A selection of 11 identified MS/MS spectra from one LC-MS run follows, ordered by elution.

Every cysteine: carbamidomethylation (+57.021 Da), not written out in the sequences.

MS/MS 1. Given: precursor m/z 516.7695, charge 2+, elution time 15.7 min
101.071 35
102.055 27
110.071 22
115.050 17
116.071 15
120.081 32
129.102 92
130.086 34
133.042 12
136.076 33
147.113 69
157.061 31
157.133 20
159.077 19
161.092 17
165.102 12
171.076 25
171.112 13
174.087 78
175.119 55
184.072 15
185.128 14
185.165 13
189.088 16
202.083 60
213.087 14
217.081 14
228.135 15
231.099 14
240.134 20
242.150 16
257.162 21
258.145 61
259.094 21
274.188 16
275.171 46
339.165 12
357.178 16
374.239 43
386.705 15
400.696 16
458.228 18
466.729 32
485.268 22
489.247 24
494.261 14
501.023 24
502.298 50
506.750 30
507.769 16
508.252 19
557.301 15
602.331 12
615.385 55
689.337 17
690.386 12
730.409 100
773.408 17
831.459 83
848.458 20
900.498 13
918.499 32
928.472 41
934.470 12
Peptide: NSTDIQVQK (99%)
Formula: C42H73N13O17 | Protein: Thyrotropin receptor (TSHR, P16473)
Peak identities:
  147.113 y_1
  275.171 y_2
  374.239 y_3
  502.298 y_4
  615.385 y_5
  730.409 y_6
  831.459 y_7
  918.499 y_8
  202.083 b_2
  129.102 y_1-18
  130.086 y_1-17
  257.162 y_2-18
  258.145 y_2-17
  485.268 y_4-17
  184.072 b_2-18
  174.087 a_2
  507.769 prec-18^2
  508.252 prec-17^2
  161.092 int. ST-28
  171.076 int. ST-18
  189.088 int. ST
  217.081 int. TD
  228.135 int. QV
  242.150 int. IQ
  357.178 int. DIQ
  458.228 int. TDIQ
  101.071 Imm-Q

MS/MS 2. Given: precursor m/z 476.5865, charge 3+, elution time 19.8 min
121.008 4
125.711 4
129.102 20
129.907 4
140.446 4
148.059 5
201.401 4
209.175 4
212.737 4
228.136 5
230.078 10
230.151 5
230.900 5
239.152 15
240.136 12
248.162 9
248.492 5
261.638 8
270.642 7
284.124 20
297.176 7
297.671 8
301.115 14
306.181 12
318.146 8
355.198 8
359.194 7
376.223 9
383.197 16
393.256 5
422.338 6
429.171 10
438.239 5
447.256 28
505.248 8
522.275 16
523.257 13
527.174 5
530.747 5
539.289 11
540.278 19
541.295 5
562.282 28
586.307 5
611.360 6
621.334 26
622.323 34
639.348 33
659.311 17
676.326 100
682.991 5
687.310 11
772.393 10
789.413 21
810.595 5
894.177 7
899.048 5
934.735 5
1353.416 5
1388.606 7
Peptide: QKPAN(+0.98)VLNDAQTK (90%); else Q(+0.98)KPANVLNDAQTK (5%)
Same sequence; the site is what is uncertain.
Formula: C60H102N18O22 | Protein: Thyroglobulin (TG, P01266)
Peak identities (top candidate):
  248.162 y_2
  376.223 y_3
  447.256 y_4
  562.282 y_5
  676.326 y_6
  789.413 y_7
  586.307 y_11^2
  540.278 b_5
  270.642 b_5^2
  639.348 b_6
  129.102 y_1-18
  230.151 y_2-18
  359.194 y_3-17
  659.311 y_6-17
  772.393 y_7-17
  239.152 b_2-18
  240.136 b_2-17
  522.275 b_5-18
  523.257 b_5-17
  261.638 b_5-18^2
  621.334 b_6-18
  622.323 b_6-17
  228.136 int. LN
  230.078 int. ND
  284.124 int. PAN(+0.98)
  301.115 int. NDA
  429.171 int. NDAQ

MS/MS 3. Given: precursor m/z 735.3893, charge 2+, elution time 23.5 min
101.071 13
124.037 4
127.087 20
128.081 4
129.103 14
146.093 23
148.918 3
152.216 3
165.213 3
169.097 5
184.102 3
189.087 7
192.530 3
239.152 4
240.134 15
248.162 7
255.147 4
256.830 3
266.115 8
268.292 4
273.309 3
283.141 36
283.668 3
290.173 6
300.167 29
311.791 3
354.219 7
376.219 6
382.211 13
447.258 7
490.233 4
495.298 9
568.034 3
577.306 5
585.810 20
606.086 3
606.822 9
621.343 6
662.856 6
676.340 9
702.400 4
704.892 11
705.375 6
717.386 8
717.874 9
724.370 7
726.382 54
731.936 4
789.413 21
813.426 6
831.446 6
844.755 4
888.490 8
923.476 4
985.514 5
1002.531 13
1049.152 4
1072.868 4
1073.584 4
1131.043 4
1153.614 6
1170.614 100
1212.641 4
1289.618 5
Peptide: (+43.01)-QKPANVLNDAQTK (99%)
Formula: C61H104N20O22 | Protein: Thyroglobulin (TG, P01266)
Peak identities:
  248.162 y_2
  376.219 y_3
  447.258 y_4
  789.413 y_7
  888.490 y_8
  1002.531 y_9
  1170.614 y_11
  585.810 y_11^2
  300.167 b_2
  129.103 y_1-18
  985.514 y_9-17
  577.306 y_11-17^2
  283.141 b_2-17
  726.382 prec-18^2
  169.097 int. PA
  382.211 int. PANV
  495.298 int. PANVL
  101.071 Imm-Q

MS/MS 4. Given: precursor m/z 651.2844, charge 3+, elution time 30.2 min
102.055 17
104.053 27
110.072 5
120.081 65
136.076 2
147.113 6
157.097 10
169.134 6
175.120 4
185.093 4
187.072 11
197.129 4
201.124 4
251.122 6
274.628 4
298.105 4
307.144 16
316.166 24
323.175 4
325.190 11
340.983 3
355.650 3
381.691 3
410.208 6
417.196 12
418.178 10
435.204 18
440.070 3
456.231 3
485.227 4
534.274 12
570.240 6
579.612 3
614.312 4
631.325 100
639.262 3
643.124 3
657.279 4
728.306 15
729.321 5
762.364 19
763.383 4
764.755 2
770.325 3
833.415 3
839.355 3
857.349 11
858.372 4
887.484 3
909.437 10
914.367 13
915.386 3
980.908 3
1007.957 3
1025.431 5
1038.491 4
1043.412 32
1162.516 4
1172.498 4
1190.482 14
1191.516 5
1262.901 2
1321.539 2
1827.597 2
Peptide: SPPQCSAEGEFMPVQCK (99%)
Formula: C81H126N22O28S3 | Protein: Thyroglobulin (TG, P01266)
Peak identities:
  147.113 y_1
  307.144 y_2
  435.204 y_3
  534.274 y_4
  631.325 y_5
  316.166 y_5^2
  762.364 y_6
  381.691 y_6^2
  909.437 y_7
  1038.491 y_8
  185.093 b_2
  410.208 b_4
  570.240 b_5
  728.306 b_7
  857.349 b_8
  914.367 b_9
  1043.412 b_10
  1190.482 b_11
  1321.539 b_12
  417.196 y_3-18
  418.178 y_3-17
  639.262 b_6-18
  157.097 a_2
  169.134 int. PV-28
  187.072 int. EG
  197.129 int. PV
  323.175 int. PPQ
  325.190 int. PVQ
  456.231 int. MPVQ
  102.055 Imm-E
  104.053 Imm-M
  120.081 Imm-F

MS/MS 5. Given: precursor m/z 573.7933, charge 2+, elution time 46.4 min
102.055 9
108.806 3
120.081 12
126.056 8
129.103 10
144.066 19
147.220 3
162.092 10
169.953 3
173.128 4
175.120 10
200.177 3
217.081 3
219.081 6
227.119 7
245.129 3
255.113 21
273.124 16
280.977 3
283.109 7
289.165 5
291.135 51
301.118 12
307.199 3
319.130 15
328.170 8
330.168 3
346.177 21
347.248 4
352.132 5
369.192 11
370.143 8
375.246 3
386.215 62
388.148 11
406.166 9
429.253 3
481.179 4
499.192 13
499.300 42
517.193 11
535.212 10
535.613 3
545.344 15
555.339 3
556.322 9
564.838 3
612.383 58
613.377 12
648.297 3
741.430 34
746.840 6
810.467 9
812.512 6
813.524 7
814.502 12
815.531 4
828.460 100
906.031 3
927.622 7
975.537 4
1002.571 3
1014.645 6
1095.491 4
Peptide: (+42.01)-EFSELLPNR (99%)
Formula: C51H79N13O17 | Protein: Thyroglobulin (TG, P01266)
Peak identities:
  175.120 y_1
  289.165 y_2
  386.215 y_3
  499.300 y_4
  612.383 y_5
  741.430 y_6
  828.460 y_7
  975.537 y_8
  319.130 b_2
  406.166 b_3
  535.212 b_4
  648.297 b_5
  369.192 y_3-17
  810.467 y_7-18
  301.118 b_2-18
  388.148 b_3-18
  517.193 b_4-18
  144.066 a_1
  291.135 a_2
  217.081 int. SE
  330.168 int. SEL
  102.055 Imm-E
  120.081 Imm-F

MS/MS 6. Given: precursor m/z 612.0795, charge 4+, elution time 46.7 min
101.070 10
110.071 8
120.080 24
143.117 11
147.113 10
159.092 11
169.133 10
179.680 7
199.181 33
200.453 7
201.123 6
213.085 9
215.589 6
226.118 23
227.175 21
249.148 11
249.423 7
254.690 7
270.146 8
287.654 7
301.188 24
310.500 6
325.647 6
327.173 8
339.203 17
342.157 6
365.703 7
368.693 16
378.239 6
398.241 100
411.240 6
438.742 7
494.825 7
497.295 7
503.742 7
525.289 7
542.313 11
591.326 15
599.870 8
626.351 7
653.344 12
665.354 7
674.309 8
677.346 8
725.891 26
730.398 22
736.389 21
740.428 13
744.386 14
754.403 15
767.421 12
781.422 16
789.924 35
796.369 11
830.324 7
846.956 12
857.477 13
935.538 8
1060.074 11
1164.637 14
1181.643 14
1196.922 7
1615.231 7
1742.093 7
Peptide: PQLWQTIQTQGHFQLQLPPGK (99%)
Formula: C113H173N31O30 | Protein: Thyroglobulin (TG, P01266)
Peak identities:
  147.113 y_1
  301.188 y_3
  398.241 y_4
  1164.637 y_10
  725.891 y_13^2
  789.924 y_14^2
  226.118 b_2
  339.203 b_3
  525.289 b_4
  653.344 b_5
  754.403 b_6
  781.422 y_14-17^2
  736.389 b_6-18
  342.157 int. GHF
  101.070 Imm-Q
  110.071 Imm-H
  120.080 Imm-F
  159.092 Imm-W

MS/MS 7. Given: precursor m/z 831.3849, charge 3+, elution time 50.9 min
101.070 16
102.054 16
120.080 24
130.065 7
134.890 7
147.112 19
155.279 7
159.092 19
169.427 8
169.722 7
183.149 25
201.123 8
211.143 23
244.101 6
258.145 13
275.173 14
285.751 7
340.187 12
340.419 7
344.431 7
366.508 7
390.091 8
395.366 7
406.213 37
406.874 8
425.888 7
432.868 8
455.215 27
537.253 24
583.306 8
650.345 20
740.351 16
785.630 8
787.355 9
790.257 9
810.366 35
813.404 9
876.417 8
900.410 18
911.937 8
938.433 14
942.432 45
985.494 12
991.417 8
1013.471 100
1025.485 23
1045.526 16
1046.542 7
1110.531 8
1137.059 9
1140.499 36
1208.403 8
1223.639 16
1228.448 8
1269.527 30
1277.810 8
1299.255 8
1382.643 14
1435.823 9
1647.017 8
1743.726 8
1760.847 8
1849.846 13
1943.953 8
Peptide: LPWWETEAPLEDSQCLMMQK (99%)
Formula: C110H166N26O34S3 | Protein: Thyroglobulin (TG, P01266)
Peak identities:
  147.112 y_1
  275.173 y_2
  406.213 y_3
  537.253 y_4
  650.345 y_5
  810.366 y_6
  938.433 y_7
  1140.499 y_9
  1269.527 y_10
  211.143 b_2
  583.306 b_4
  813.404 b_6
  942.432 b_7
  1013.471 b_8
  1110.531 b_9
  258.145 y_2-17
  183.149 a_2
  340.187 int. PLE
  455.215 int. PLED
  101.070 Imm-Q
  102.054 Imm-E
  159.092 Imm-W

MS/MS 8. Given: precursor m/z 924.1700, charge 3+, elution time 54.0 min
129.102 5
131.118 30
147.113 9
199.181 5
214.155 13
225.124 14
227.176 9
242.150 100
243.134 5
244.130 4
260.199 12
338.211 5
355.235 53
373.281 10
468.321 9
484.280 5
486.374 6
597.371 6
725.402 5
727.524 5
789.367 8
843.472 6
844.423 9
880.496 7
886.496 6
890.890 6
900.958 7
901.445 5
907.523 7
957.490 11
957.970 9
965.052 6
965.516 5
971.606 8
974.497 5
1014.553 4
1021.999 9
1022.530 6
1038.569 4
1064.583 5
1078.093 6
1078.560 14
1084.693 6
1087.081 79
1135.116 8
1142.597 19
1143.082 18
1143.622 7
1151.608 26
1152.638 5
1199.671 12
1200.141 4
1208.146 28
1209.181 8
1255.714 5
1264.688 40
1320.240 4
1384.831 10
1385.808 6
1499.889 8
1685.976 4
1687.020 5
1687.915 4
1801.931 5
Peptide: LQLLEPFDKWDGKDLEDLQILIK selected as M+1 (90%)
Formula: C129H205N29O38 | Protein: Aconitate hydratase, mitochondrial (ACO2, Q99798)
Peak identities:
  147.113 y_1
  260.199 y_2
  373.281 y_3
  486.374 y_4
  727.524 y_6
  1199.671 y_10
  1384.831 y_12
  843.472 y_14^2
  907.523 y_15^2
  1038.569 y_17^2
  1087.081 y_18^2
  1151.608 y_19^2
  1208.146 y_20^2
  1264.688 y_21^2
  242.150 b_2
  355.235 b_3
  468.321 b_4
  597.371 b_5
  1021.999 b_17^2
  1078.560 b_18^2
  1142.597 b_19^2
  129.102 y_1-18
  1078.093 y_18-18^2
  1143.082 y_19-17^2
  225.124 b_2-17
  338.211 b_3-17
  214.155 a_2
  199.181 int. LL-28
  227.176 int. LL
  243.134 int. LE
  244.130 int. DK
  484.280 int. QLLE
  789.367 int. PFDKWD

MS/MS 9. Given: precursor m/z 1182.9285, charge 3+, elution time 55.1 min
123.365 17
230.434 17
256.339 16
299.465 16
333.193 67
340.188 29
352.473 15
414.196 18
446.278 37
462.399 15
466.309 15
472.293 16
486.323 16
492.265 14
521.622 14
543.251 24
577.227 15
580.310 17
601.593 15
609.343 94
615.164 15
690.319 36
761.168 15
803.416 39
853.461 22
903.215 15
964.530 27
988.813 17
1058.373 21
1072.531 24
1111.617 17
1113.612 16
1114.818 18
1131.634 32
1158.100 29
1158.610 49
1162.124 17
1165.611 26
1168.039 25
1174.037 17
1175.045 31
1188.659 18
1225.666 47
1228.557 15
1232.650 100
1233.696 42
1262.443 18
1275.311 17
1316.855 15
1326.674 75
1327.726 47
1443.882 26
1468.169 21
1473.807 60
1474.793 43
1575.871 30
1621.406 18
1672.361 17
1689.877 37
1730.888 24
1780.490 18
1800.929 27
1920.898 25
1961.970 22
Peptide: LGDQEFIKSLTPLEGTQDTFTNFQQVYLWK (90%)
Formula: C164H244N38O50 | Protein: Thyroglobulin (TG, P01266)
Peak identities:
  333.193 y_2
  446.278 y_3
  609.343 y_4
  964.530 y_7
  1326.674 y_10
  414.196 b_4
  543.251 b_5
  690.319 b_6
  1232.650 b_11
  1113.612 b_10-18
  340.188 int. PLE

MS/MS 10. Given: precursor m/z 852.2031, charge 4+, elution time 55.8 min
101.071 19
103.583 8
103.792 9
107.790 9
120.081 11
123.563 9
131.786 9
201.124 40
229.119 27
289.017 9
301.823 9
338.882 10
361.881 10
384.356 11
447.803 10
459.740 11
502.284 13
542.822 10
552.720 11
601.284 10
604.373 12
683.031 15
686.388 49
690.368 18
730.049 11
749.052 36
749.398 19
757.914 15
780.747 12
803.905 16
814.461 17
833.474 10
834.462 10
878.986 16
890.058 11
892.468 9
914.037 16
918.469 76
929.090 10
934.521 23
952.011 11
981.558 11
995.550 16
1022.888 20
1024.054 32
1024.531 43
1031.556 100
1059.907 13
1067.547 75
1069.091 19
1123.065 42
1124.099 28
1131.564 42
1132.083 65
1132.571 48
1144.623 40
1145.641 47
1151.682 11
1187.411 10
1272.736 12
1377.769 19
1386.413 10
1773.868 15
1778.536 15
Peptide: DLLGRFTDLIQSGSFQLHLDSKTFPAETIR (90%)
Formula: C153H241N41O47 | Protein: Thyroglobulin (TG, P01266)
Peak identities:
  686.388 y_6
  757.914 y_13^2
  952.011 y_16^2
  1024.054 y_18^2
  683.031 y_18^3
  1067.547 y_19^2
  1131.564 y_20^2
  1059.907 y_28^3
  229.119 b_2
  918.469 b_8
  459.740 b_8^2
  1031.556 b_9
  1144.623 b_10
  749.398 y_13-17^2
  1123.065 y_20-17^2
  201.124 a_2
  101.071 Imm-Q
  120.081 Imm-F

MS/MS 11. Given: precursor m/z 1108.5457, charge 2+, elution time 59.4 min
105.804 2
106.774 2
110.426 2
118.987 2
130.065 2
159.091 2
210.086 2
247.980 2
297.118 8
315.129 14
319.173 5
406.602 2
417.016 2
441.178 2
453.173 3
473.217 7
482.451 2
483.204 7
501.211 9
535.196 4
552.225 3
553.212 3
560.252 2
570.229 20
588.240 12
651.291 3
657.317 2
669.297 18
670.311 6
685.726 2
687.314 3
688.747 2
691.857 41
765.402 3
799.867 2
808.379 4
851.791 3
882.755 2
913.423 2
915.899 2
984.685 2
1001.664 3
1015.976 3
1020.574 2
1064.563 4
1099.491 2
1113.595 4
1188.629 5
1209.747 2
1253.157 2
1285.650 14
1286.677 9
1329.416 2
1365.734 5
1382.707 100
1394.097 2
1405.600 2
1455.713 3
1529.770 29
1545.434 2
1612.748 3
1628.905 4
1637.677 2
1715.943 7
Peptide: (+42.01)-QGSWSVFPPGPLICSLESGR (90%)
Formula: C99H150N26O30S | Protein: Thyroglobulin (TG, P01266)
Peak identities:
  319.173 y_3
  1285.650 y_12
  1382.707 y_13
  691.857 y_13^2
  1529.770 y_14
  765.402 y_14^2
  315.129 b_3
  501.211 b_4
  588.240 b_5
  687.314 b_6
  210.086 b_2-18
  297.118 b_3-18
  483.204 b_4-18
  570.229 b_5-18
  669.297 b_6-18
  913.423 b_8-18
  473.217 a_4
  159.091 Imm-W

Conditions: Source species: Homo sapiens. The sample was digested using trypsin. Acquired with HCD fragmentation.